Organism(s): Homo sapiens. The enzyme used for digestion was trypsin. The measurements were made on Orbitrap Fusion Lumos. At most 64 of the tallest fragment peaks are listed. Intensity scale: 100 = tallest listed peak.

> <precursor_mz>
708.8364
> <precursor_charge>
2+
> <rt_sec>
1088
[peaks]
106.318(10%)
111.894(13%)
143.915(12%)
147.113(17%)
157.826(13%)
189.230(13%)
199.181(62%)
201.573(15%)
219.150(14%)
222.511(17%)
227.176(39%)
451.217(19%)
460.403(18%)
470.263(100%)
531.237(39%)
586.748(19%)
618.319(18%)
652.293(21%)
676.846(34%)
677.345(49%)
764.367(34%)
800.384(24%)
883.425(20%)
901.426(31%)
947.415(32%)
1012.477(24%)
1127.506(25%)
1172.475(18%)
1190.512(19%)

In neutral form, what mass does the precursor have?
Mass (neutral) 1415.658 Da, computed as (m/z − 1.00728) × 2.

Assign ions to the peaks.
y1 +K (147.11); y4 +PPE (470.26); y6 +FM(+15.99) (764.37); y7 +H (901.43); y7++ (451.22); y8++ +C(+57.02) (531.24); y10++ +LE (652.29); b2 +LL (227.18); b6 (800.38); b7 +M(+15.99) (947.42); y9-H2O++ (586.75); a2 (199.18)

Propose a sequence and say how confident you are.
LLEC(+57.02)HFM(+15.99)PPEK
Confidence in the match: very high, 99%

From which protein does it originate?
MKI67 FHA domain-interacting nucleolar phosphoprotein (NIFK, Q9BYG3), residues 115 to 125.

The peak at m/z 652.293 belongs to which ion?
The ion observed at m/z 652.293 is y10++. It represents the last 10 residues (LECHFMPPEK), charge 2+.

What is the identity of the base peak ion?
m/z 470.263 is assigned as y4, that is, the last 4 residues (PPEK), charge 1+.